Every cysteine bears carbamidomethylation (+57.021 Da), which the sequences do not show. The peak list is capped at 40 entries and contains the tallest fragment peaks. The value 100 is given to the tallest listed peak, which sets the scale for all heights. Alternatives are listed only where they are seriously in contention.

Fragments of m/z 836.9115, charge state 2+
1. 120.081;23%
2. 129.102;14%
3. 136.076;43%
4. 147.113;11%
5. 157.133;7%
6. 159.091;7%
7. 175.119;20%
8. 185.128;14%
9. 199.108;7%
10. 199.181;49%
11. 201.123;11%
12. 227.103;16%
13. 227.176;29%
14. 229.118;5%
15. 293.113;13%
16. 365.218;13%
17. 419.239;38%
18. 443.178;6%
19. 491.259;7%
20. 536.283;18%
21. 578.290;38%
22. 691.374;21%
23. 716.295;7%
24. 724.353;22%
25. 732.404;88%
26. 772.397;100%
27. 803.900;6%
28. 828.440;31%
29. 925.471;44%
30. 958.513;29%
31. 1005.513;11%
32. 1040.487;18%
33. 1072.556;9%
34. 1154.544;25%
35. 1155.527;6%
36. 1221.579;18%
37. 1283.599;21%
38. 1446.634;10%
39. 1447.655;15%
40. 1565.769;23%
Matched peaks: 120.081 imm F, 136.076 imm Y, 175.119 y1, 199.181 a2, 201.123 internal LS, 227.176 b2, 293.113 internal YE, 491.259 y5, 578.290 y6, 691.374 y7, 925.471 y9, 1154.544 y11, 1221.579 b11-H2O, 1283.599 y12, 1446.634 y13
Peptide call: LLYENDSFLSGTSAR
Match confidence: 0.99
PTMs: none
Share of listed intensity explained: 42%
Bonds covered: 8 of 14
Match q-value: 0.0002
Precursor neutral mass: 1671.808 Da

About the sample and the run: The sample was taken from Trypanosoma brucei. The study asks which proteins lie close to the flagellar tip protein CARP3, which is needed for social motility and tsetse fly salivary gland colonization in Trypanosoma brucei. The sample: material: cells; time: bloodstream form. The peptides result from digestion with trypsin. Data acquired on Q Exactive. Processing: isotope clusters collapsed and converted to charge 1; other peaks left as measured.